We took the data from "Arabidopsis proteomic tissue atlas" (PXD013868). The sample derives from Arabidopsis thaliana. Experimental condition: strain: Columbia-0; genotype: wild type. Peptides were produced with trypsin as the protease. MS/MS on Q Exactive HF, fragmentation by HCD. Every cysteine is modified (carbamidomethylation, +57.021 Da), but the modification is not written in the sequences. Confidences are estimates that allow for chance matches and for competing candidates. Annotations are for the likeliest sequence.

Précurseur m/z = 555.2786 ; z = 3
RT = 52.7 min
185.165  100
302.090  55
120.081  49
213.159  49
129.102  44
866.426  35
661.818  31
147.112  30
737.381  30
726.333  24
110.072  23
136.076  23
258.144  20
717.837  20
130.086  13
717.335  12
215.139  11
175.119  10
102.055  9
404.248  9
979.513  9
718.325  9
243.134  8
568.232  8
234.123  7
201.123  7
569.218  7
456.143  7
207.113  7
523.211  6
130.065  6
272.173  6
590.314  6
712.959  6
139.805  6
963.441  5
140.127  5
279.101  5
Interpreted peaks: 147.11 y1 +K, 404.25 y3 +KE, 590.31 y5 +GE, 737.38 y6 +F, 866.43 y7 +E, 979.51 y8 +I, 661.82 y12^2, 726.33 y13^2 +E, 213.16 b2 +VL, 129.10 y1-18, 130.09 y1-17, 258.14 y2-18, 717.34 y13-18^2, 185.17 a2, 215.14 int(LE-28), 243.13 int(LE), 102.06 Imm-E, 120.08 Imm-F, 717.84 y13-18^2 isotope
Peptide: VLEGGDNIEFGEKEK
Chance of being right: 99%
Mods: none | Elemental formula: C72H114N18O27 | Monoisotopic mass: 1662.8101 Da | Error: +2.3 ppm | Matched intensity: 71% | Cleavages seen: 8 of 14 | Neutral mass: 1662.814 Da | Residues the ladder does not order: V1-L2, G4-N7, G11-E12, K13-E14